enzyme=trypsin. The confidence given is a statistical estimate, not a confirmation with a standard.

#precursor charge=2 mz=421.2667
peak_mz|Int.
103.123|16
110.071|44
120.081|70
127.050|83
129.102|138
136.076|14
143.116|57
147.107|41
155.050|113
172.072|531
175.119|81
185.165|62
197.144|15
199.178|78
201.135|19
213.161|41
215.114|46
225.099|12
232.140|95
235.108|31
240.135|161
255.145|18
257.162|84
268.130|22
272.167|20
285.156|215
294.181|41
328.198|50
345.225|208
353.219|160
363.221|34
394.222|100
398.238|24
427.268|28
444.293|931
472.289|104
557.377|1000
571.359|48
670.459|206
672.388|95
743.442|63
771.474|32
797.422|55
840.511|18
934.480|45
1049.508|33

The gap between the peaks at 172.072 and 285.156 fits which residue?
A gap of 113.084 fits leucine or isoleucine (L/I), residue mass 113.084.

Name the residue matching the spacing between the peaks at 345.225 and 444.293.
The gap comes to 99.068. The residue that fits is valine (V), residue mass 99.068.

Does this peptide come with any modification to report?
No, none to report.

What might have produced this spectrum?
{"GNIIVLGR": "secure"}

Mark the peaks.
* 175.119 = y1+
* 232.140 = y2+
* 345.225 = y3+
* 444.293 = y4+
* 557.377 = y5+
* 670.459 = y6+
* 172.072 = b2+
* 285.156 = b3+
* 398.238 = b4+
* 215.114 = y2-NH3+
* 328.198 = y3-NH3+
* 427.268 = y4-NH3+
* 268.130 = b3-NH3+
* 257.162 = a3+
* 185.165 = internal-IV-CO
* 213.161 = internal-IV

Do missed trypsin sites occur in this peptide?
Zero.

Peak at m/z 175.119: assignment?
m/z 175.119 = y1+; the last residue (R), charge 1+.

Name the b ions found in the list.
b2, b3 and b4.